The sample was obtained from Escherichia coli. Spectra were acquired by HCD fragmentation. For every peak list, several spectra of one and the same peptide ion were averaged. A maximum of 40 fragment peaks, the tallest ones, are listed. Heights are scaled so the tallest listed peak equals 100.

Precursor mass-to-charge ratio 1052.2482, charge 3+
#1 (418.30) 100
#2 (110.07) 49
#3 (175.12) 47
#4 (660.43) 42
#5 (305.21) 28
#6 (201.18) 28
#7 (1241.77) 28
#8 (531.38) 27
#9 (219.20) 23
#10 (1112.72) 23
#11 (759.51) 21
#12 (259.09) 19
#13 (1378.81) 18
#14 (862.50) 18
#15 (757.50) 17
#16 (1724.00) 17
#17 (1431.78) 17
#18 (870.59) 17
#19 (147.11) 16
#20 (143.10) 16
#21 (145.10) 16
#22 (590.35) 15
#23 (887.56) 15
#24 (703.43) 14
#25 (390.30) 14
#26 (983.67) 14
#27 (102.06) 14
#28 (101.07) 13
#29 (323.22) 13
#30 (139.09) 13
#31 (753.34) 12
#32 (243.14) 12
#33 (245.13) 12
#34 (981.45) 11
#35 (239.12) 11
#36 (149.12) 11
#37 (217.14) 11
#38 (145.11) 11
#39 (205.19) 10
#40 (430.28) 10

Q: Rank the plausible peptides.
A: [+304.2054]-IIEVQGTAEGEPFTHEELLTLLALAR (confidence 99%)

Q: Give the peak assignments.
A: [(101.07, "imm Q"), (102.06, "imm E"), (110.07, "imm H"), (175.12, "y1+"), (217.14, "internal PF-CO"), (239.12, "internal TH"), (243.14, "internal IE"), (245.13, "internal PF"), (259.09, "internal EE"), (305.21, "tag ion"), (390.30, "a1+"), (418.30, "b1+"), (430.28, "y4+"), (531.38, "b2+"), (660.43, "b3+"), (757.50, "y7+"), (759.51, "b4+"), (862.50, "y15++"), (870.59, "y8+"), (887.56, "b5+"), (983.67, "y9+"), (1112.72, "y10+"), (1241.77, "y11+"), (1378.81, "y12+"), (1431.78, "b11+"), (1724.00, "y15+")]

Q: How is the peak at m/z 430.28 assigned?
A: The peak at m/z 430.28 belongs to y4+, i.e. the last 4 residues (ALAR), charge 1+.

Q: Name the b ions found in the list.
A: b1, b2, b3, b4, b5 and b11.

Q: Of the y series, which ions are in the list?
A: y1, y4, y7, y8, y9, y10, y11, y12 and y15.